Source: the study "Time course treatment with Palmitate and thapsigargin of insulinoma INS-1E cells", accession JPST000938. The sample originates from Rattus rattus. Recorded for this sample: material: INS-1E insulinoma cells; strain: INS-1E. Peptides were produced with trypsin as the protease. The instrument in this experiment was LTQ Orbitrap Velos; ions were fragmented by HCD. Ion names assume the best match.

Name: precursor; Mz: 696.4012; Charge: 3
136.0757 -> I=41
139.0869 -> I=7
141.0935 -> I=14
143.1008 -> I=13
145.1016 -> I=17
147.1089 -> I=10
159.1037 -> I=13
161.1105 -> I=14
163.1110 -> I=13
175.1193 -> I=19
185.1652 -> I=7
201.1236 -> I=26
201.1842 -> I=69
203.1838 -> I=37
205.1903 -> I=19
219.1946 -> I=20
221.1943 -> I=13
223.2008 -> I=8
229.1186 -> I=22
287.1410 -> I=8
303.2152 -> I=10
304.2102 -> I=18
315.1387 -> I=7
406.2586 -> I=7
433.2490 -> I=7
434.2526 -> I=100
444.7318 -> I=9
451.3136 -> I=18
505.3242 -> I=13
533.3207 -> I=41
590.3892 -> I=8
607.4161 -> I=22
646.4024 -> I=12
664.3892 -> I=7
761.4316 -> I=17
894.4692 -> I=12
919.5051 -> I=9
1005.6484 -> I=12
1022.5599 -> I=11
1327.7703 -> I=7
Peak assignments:
m/z 136.0757: immonium Y
m/z 201.1236: internal ID-CO
m/z 229.1186: internal ID
m/z 304.2102: y2++
m/z 406.2586: a1
m/z 434.2526: b1
m/z 451.3136: y1
m/z 505.3242: a2
m/z 533.3207: b2
m/z 590.3892: y2-NH3
m/z 607.4161: y2
m/z 646.4024: b3
m/z 761.4316: b4
m/z 919.5051: b6
Top hit: (itraq8)-EVIDTGYGILDRK(itraq8) (prob. 99%)
Modifications: an iTRAQ 8-plex tag on the N-terminus and an iTRAQ 8-plex tag on K13
Chemical formula: C79[13C]14H155N23[15N]2O28
Precursor mass error: -3.2 ppm
Intensity explained: 48%
Backbone bonds with an ion: 7 of 12
Order not fixed by the main ion series: T5-G6, Y7-D11